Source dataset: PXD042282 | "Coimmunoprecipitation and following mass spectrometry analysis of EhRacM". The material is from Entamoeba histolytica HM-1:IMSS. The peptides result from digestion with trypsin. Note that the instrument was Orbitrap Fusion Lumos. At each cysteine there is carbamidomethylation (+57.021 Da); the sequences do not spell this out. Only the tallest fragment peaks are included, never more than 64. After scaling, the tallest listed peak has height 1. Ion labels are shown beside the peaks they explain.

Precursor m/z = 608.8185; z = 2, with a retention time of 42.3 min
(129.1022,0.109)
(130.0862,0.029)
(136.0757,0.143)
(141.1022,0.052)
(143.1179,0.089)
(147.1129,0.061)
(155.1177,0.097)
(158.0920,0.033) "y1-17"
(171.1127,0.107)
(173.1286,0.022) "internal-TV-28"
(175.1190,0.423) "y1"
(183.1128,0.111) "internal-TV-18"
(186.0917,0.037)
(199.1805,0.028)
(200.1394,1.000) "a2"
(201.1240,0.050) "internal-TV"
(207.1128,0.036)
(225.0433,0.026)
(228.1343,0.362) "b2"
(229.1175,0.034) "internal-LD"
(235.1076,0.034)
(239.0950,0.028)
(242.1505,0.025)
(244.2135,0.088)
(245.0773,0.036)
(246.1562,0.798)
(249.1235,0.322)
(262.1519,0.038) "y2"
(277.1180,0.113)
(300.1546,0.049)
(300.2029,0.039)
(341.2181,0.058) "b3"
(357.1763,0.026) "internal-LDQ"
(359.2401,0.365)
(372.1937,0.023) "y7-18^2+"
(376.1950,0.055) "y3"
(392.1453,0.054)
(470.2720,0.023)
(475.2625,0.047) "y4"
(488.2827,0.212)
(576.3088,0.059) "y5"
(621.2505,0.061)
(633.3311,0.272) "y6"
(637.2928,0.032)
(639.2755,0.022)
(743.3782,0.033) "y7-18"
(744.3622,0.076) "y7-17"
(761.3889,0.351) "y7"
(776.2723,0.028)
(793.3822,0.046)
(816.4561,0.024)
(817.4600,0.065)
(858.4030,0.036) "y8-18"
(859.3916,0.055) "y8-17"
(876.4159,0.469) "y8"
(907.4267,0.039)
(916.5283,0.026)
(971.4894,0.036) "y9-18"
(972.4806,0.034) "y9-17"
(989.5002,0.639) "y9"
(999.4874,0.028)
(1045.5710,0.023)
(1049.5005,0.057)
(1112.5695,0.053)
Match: NILDQGTVNSR - 0.99
Modifications: none | Theoretical neutral mass: 1215.6208 Da | Precursor error: +1.4 ppm | Bonds covered: 9 of 10 | From protein: HEAT repeat domain containing protein (EHI_124530, C4LZI8) | Location: 268-278 | Taxon: Entamoeba histolytica | Measured neutral mass: 1215.622 Da | Residues whose order the peaks leave open: N1-I2